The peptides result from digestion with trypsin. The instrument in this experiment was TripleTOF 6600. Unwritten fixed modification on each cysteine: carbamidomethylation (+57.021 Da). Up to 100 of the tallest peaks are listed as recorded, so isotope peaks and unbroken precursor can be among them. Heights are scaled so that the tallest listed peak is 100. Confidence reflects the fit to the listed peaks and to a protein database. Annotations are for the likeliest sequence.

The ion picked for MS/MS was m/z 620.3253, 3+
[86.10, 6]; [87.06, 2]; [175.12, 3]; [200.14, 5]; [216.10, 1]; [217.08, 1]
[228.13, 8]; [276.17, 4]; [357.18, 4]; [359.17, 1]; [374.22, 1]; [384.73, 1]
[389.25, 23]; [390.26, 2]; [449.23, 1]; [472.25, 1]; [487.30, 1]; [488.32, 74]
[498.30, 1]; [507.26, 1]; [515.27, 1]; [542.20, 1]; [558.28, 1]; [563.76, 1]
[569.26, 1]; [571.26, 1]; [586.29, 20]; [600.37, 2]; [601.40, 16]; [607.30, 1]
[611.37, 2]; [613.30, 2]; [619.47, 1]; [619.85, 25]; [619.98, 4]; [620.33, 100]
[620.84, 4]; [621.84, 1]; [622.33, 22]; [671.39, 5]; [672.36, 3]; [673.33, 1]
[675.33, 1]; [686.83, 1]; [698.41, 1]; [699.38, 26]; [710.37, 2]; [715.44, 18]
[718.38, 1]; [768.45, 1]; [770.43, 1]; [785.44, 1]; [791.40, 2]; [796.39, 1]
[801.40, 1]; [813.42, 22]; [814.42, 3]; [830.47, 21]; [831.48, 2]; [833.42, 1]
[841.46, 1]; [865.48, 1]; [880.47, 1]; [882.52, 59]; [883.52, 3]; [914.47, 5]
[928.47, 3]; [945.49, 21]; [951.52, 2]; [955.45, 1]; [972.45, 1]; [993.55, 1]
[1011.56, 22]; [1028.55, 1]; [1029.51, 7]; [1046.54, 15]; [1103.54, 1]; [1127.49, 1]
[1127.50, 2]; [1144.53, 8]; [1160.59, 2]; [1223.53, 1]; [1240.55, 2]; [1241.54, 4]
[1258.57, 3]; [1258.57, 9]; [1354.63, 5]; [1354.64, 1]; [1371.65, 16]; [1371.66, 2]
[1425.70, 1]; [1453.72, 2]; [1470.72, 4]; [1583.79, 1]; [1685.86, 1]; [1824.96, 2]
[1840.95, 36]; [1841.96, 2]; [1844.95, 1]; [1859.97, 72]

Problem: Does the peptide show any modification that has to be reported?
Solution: No, there is none to report.

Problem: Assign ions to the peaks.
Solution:
276.17: y2
389.25: y3
488.32: y4
601.40: y5
715.44: y6
830.47: y7
945.49: y8
1046.54: y9
1160.59: y10
359.17: b3
472.25: b4
586.29: b5
699.38: b6
813.42: b7
914.47: b8
1029.51: b9
1144.53: b10
1258.57: b11
1371.65: b12
1470.72: b13
1583.79: b14
698.41: y6-NH3
928.47: y8-NH3
1028.55: y9-H2O
515.27: y9-NH3^2
569.26: b5-NH3
796.39: b7-NH3
449.23: b8-NH3^2
1127.49: b10-NH3
563.76: b10-H2O^2
1240.55: b11-H2O
1241.54: b11-NH3
1354.63: b12-NH3
671.39: a6
217.08: internal TD
86.10: imm L/I
87.06: imm N
390.26: y3 13C
814.42: b7 13C
831.48: y7 13C

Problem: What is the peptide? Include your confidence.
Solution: SDRLNLNTDDNLVITR
Probability: 0.99
Probable second peptide in the scan: NIEPNALLQAR, charge 2, m/z 619.85; its peaks: b2 228.13, b3 357.18, y3 374.22, y4 487.30, y8 882.52, y9 1011.56